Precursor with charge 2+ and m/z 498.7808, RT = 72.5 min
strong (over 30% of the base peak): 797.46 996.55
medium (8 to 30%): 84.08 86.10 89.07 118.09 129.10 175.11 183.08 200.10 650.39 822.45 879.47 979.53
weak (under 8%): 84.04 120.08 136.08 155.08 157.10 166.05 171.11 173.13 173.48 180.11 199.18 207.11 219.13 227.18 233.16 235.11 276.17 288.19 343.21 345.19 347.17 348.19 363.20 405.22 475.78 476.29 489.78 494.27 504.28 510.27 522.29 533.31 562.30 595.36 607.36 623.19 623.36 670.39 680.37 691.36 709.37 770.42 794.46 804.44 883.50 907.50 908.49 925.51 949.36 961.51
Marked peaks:
imm. Q-NH3: 84.04
imm. K-NH3: 84.08
imm. L/I: 86.10
y1+: 118.09
imm. F: 120.08
y2-H2O+: 157.10
int(LG): 171.11
y2+: 175.11
b2-NH3+: 183.08
b2+: 200.10
int(SF-CO): 207.11
int(SF): 235.11
int(FK): 276.17
y3+: 288.19
int(FKS-H2O): 345.19
b3+: 347.17
int(SFL): 348.19
int(FKS): 363.20
int(KSFL): 476.29
p-H2O++: 489.78
y5-H2O+: 504.28
int(FKSF): 510.27
y5+: 522.29
b5+: 562.30
y6+: 650.39
b6-H2O+: 691.36
b6+: 709.37
a7+: 794.46
y7+: 797.46
b7-H2O+: 804.44
b7+: 822.45
b8+: 879.47
y8-H2O+: 907.50
y8-NH3+: 908.49
y8+: 925.51
p+: 996.55
Match: AQFKSFLGV (firm)
Mods: none
Formula: C48H73N11O12
Calculated mass: 995.5440 Da
Matched intensity: 80%
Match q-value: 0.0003
Species: Homo sapiens
Neutral mass: 995.547 Da
Order not shown by the fragments: none

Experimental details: The sample analysed here came from Homo sapiens. Sample details: run type: fraction series; strain: SK-N-MC expressing HLA-A*02:01; material: cells; health: Ewing sarcoma; treatment: untreated; extract: HLA class I peptides (bb7.2 immunoprecipitation); fraction: 7. Protease digestion: not performed. Acquired on Orbitrap Fusion.